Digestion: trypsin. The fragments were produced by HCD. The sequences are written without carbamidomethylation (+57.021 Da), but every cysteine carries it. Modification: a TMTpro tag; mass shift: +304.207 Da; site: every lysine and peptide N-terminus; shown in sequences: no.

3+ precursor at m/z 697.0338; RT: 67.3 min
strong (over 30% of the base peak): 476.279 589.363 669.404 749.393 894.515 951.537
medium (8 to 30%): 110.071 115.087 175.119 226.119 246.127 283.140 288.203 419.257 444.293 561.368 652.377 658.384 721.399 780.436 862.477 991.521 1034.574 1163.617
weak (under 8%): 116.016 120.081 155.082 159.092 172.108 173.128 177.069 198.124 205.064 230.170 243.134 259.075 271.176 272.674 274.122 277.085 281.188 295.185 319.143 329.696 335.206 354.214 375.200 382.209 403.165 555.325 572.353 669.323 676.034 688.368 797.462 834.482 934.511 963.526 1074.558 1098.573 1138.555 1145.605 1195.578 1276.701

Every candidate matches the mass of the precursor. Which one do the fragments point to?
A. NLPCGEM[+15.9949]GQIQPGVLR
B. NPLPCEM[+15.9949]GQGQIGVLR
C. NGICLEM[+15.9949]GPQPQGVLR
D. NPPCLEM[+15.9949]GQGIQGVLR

It's C: NGICLEM[+15.9949]GPQPQGVLR. b and y ion matches: 7 for A, 5 for B, 18 for C and 6 for D.

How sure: 0.99
Fragment matches:
* 155.082 = internal-GP
* 175.119 = y1
* 177.069 = internal-M[+15.9949]G-28
* 198.124 = internal-PQ-28
* 205.064 = internal-M[+15.9949]G
* 226.119 = internal-PQ
* 243.134 = internal-LE
* 246.127 = internal-IC-28
* 259.075 = internal-EM[+15.9949]-18
* 271.176 = y2-17
* 274.122 = internal-IC
* 277.085 = internal-EM[+15.9949]
* 283.140 = internal-GPQ
* 288.203 = y2
* 335.206 = y6(2+)
* 382.209 = internal-PQGV
* 403.165 = internal-CLE
* 419.257 = b1
* 444.293 = y4
* 476.279 = b2
* 555.325 = y5-17
* 561.368 = a3
* 572.353 = y5
* 589.363 = b3
* 652.377 = y6-17
* 669.404 = y6
* 721.399 = a4
* 749.393 = b4
* 780.436 = y7-17
* 797.462 = y7
* 834.482 = a5
* 862.477 = b5
* 894.515 = y8
* 934.511 = y9-17
* 951.537 = y9
* 963.526 = a6
* 991.521 = b6
* 1034.574 = y10-64
* 1074.558 = b7-64
* 1098.573 = y10
* 1138.555 = b7
* 1163.617 = y11-64
* 1195.578 = b8
* 1276.701 = y12-64